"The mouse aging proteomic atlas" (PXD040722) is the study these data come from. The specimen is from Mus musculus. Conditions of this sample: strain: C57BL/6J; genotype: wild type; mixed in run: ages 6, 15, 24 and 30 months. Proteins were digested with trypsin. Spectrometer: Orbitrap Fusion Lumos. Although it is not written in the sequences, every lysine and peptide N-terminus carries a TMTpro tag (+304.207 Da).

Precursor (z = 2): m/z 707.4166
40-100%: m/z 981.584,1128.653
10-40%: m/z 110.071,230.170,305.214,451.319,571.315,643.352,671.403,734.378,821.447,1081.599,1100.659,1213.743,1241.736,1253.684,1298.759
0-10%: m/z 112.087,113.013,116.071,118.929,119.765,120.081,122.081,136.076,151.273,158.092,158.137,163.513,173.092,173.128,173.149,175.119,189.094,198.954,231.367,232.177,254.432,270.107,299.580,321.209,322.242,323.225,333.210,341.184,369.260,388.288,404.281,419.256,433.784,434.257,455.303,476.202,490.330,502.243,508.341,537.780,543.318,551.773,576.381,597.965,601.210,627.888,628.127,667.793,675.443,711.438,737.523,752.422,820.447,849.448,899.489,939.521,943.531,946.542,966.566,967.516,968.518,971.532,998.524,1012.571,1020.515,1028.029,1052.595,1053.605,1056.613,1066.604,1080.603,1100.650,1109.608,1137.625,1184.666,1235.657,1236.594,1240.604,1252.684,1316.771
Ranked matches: {"KEDFLGP": 0.80}
Fragment annotation:
981.584	b3
1128.653	b4
1241.736	b5
1298.759	b6
1213.743	a5
305.214	intact tag
1100.659	a4
173.092	y2
116.071	y1
120.081	imm(F)
737.523	b1